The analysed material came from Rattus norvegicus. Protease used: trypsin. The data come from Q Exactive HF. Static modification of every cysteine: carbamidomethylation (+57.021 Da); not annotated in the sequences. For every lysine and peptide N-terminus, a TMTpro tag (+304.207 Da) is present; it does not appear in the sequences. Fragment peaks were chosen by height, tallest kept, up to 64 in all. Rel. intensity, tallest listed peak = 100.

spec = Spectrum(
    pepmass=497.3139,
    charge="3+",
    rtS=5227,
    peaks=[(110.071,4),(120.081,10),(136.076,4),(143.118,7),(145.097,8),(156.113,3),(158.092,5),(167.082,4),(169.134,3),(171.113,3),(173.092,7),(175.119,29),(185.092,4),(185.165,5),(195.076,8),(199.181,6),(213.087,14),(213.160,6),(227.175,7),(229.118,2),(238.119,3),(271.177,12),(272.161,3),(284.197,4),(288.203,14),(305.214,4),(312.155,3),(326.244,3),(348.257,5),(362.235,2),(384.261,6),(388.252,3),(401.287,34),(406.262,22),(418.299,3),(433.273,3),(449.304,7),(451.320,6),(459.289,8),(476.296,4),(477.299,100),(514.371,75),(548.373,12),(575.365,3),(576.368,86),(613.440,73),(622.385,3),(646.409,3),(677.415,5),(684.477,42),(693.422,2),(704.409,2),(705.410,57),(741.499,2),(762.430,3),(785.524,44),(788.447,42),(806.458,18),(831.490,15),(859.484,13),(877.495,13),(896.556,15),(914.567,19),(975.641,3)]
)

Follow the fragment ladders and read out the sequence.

The precursor sits at m/z 497.3139 with charge 3+, so the neutral mass is 1488.920 Da.

Reading from the C-terminal end, the y series starts at water plus a proton (19.018):
y1 175.119: +156.101 = R
y2 288.203: +113.084 = L/I
y3 401.287: +113.084 = L/I
y4 514.371: +113.084 = L/I
y5 613.440: +99.069 = V
y6 684.477: +71.037 = A
y7 785.524: +101.047 = T
y8 914.567: +129.043 = E
From the last y ion up to MH+: 575.36 = a gap, not read here

Series: b; read from: N-terminus; start: a proton (1.007):
b1 406.262: +405.255 = T with the terminal +304.21
b2 477.299: +71.037 = A
b3 576.368: +99.069 = V
b4 705.410: +129.042 = E
b5 806.458: +101.048 = T
b6 877.495: +71.037 = A

The peptide TAVETAVLLLR is the match, with a theoretical mass of 1488.920 Da. Telling L from I takes more than these masses.

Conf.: 99%
Ions assigned: {"175.119": "y1", "288.203": "y2", "401.287": "y3", "514.371": "y4", "613.440": "y5", "684.477": "y6", "785.524": "y7", "914.567": "y8", "406.262": "b1", "477.299": "b2", "576.368": "b3", "705.410": "b4", "806.458": "b5", "877.495": "b6", "158.092": "y1-NH3", "271.177": "y2-NH3", "384.261": "y3-NH3", "896.556": "y8-H2O", "459.289": "b2-H2O", "788.447": "b5-H2O", "859.484": "b6-H2O", "449.304": "a2", "548.373": "a3", "677.415": "a4", "143.118": "internal AV-CO", "145.097": "internal TA-CO", "171.113": "internal AV", "173.092": "internal TA", "185.165": "internal VL-CO", "199.181": "internal LL-CO", "213.160": "internal VL", "227.175": "internal LL", "229.118": "internal VE", "272.161": "internal TAV", "284.197": "internal AVL", "326.244": "internal VLL", "305.214": "tag ion"}